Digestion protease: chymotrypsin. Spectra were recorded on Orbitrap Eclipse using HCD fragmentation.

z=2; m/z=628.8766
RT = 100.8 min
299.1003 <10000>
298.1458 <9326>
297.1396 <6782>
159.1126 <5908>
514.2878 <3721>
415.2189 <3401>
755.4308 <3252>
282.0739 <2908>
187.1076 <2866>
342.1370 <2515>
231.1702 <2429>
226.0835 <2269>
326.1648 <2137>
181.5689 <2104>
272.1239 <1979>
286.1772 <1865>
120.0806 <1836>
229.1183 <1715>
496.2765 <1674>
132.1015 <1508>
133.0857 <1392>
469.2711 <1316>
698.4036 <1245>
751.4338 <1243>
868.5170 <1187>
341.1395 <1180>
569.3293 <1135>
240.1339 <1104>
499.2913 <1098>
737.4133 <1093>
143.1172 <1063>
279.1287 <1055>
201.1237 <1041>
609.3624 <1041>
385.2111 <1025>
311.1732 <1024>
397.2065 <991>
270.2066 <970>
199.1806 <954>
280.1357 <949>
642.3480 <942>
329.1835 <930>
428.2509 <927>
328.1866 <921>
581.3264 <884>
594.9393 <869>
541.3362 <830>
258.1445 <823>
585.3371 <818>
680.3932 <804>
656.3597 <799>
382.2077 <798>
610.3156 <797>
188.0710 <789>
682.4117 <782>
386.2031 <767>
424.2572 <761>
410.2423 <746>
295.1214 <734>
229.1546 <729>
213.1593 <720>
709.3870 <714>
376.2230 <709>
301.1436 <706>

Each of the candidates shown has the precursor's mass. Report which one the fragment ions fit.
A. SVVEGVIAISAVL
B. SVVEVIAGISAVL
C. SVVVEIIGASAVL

Answer: B, SVVEVIAGISAVL.

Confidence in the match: firm, 99%
Annotation:
ion	m/z
y1 +L	132.10
y2 +V	231.17
b2 +SV	187.11
b3 +V	286.18
b4 +E	415.22
b5 +V	514.29
b7 +IA	698.40
b8 +G	755.43
b9 +I	868.52
y2-H2O	213.16
y6-H2O	541.34
b4-H2O	397.21
b5-H2O	496.28
b6-H2O	609.36
b7-H2O	680.39
b8-H2O	737.41
a2	159.11
internal-GIS-H2O	240.13
internal-GIS	258.14
internal-VVE	328.19
internal-AGIS	329.18